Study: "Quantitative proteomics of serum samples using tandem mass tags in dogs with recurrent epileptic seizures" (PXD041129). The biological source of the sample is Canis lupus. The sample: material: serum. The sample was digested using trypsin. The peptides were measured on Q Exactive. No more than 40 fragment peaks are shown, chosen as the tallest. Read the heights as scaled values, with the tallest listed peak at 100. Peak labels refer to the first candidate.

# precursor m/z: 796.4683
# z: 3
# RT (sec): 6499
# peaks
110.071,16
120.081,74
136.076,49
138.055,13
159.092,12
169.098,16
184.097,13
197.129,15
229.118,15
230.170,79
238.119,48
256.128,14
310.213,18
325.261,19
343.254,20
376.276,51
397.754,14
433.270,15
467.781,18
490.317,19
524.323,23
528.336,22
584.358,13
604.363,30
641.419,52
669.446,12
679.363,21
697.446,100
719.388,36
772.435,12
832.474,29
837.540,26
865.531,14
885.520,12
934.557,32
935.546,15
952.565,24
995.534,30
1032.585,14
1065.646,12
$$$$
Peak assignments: 136.076 -> Imm-Y, 169.098 -> internal-PA, 229.118 -> internal-LD, 230.170 -> tag ion, 238.119 -> internal-PAS-H2O, 256.128 -> internal-PAS, 343.254 -> b1, 376.276 -> y1, 490.317 -> y2, 584.358 -> b4, 604.363 -> y3, 669.446 -> a5, 697.446 -> b5, 719.388 -> y4, 832.474 -> y5, 837.540 -> a7, 865.531 -> b7, 934.557 -> b8-H2O, 952.565 -> b8, 995.534 -> y6, 1065.646 -> b9
Likeliest peptide: [TMT6plex]-LPSGLPASLLTLYLDNNK[TMT6plex] [confident, 99%]
Intensity explained: 63%
Bonds covered: 12 of 17
From protein: Lumican (LUM, A0A8C0SV20)
Residues: 199-216
Species: Canis lupus
Observed mass: 2386.383 Da
Order not fixed by the main ion series: P2-G4, P6-A7, L10-L12